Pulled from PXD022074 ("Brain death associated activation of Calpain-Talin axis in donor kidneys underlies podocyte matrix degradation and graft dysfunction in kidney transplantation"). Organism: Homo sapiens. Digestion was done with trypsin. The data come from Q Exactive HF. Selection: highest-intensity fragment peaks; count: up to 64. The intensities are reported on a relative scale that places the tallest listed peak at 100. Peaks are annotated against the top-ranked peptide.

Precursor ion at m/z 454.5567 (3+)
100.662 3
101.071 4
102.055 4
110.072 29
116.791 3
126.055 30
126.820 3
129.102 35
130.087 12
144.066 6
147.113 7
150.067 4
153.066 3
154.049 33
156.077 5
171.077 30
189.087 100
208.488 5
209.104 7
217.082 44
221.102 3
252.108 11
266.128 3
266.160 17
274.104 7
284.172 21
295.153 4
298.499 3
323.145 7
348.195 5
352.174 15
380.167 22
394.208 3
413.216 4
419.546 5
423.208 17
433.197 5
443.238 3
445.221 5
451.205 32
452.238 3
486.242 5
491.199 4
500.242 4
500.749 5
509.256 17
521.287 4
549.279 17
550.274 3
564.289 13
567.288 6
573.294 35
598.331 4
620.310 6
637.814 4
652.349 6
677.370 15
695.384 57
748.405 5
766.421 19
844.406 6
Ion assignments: immonium E = 102.055 | immonium H = 110.072 | y1-H2O = 129.102 | y1-NH3 = 130.087 | y1 = 147.113 | a2 = 189.087 | int HA = 209.104 | b2 = 217.082 | int GGH = 252.108 | y2-H2O = 266.160 | b3 = 274.104 | y2 = 284.172 | int AGGH = 323.145 | y6++ = 348.195 | y3 = 413.216 | y8-H2O++ = 443.238 | y10-NH3++ = 500.749 | int PGKEH = 549.279 | y12-H2O++ = 564.289 | y12++ = 573.294 | y5 = 598.331 | y13++ = 637.814 | y6-H2O = 677.370 | y6 = 695.384 | y7-H2O = 748.405 | y7 = 766.421
Possible peptides:
#1 SEGAGGHAPGKEHK	0.99
Elemental formula: C56H88N20O20
Theoretical neutral mass: 1360.6484 Da
Intensity explained: 61%
Cleavages seen: 9 of 13
From protein: 5'-AMP-activated protein kinase subunit beta-2 (PRKAB2, O43741)
Position in protein: 21-34
Precursor neutral mass: 1360.648 Da
Residues the ladder does not order: A4-H7, G10-K11